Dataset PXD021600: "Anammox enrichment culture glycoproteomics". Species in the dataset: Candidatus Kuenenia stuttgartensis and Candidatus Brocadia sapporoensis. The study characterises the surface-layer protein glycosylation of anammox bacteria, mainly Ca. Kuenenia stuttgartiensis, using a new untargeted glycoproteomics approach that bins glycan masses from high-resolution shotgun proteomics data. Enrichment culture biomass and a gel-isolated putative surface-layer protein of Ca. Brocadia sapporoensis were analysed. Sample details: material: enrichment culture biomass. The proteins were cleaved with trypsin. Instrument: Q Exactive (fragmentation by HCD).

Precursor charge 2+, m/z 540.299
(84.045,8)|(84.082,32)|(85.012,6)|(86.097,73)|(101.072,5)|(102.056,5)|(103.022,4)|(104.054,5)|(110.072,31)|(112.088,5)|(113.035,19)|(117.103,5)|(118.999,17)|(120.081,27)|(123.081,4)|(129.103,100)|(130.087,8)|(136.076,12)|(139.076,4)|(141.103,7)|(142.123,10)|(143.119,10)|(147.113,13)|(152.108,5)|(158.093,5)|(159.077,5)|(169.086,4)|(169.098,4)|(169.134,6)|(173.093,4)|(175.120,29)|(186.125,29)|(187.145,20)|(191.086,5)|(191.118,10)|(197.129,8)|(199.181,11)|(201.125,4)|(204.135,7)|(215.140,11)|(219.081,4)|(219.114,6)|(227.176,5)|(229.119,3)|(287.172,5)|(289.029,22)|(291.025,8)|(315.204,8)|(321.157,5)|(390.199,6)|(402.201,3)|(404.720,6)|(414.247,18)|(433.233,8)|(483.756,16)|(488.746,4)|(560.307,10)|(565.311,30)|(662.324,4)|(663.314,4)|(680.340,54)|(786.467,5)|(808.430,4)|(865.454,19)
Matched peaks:
imm(L/I) 86.097
y6 680.340
imm(K-NH3) 84.082
y5 565.311
y1 175.120
a2 187.145
y8 865.454
y9^2 483.756
imm(Y) 136.076
b2 215.140
b2-H2O 197.129
y8^2 433.233
y7^2 404.720
imm(R-NH3) 112.088
int. TGK 287.172
y2-NH3 321.157
y1-NH3 158.093
y6-NH3 663.314
y6-H2O 662.324
y7 808.430
int. TGKD 402.201
First choice: LTGKDGGLYR
How sure: confident, 99%
Other contenders: none found
PTMs: none
Calculated mass: 1078.5771 Da
Explained intensity: 42%
Cleavages seen: 6 of 9
Protein match: Hydrazine synthase subunit alpha (kuste2861, Q1Q0T2)
Location: 356-365
Species: Kuenenia stuttgartiensis
Order not fixed by the main ion series: G6-Y9